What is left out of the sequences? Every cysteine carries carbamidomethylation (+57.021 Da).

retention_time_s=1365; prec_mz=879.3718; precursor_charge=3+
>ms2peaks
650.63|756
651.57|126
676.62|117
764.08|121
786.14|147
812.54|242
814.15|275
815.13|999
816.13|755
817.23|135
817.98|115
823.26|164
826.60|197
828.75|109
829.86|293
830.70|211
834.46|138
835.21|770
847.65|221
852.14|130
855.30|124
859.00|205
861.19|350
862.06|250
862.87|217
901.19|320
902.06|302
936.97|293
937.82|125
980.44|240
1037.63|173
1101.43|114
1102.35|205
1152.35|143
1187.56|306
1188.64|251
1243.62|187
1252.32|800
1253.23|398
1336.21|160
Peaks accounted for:
1252.32 → b26^2+
835.21 → y9
650.63 → b13^2+
901.19 → b18^2+
936.97 → b19^2+
980.44 → b20^2+
1102.35 → b23^2+
1243.62 → b26-18^2+
1152.35 → b24^2+
764.08 → b15-18^2+ or y8
Proposed peptide: KGDKPEGESGDAEPM(ox)DAAASN(deam)GATAEN
Reliability: 40%
Close rivals: KGDKPEGESGDAEPM(ox)DAAASNGATAEN(deam) 25%; KGDKPEGESGDAEPM(ox)DAAASNGATAEN with an M+1 precursor 15%; other 20%
Measured neutral mass: 2635.094 Da

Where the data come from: Protease for the digest: trypsin. Fragmentation technique: CID. Fragments were measured at unit resolution, so match them within 0.5 m/z.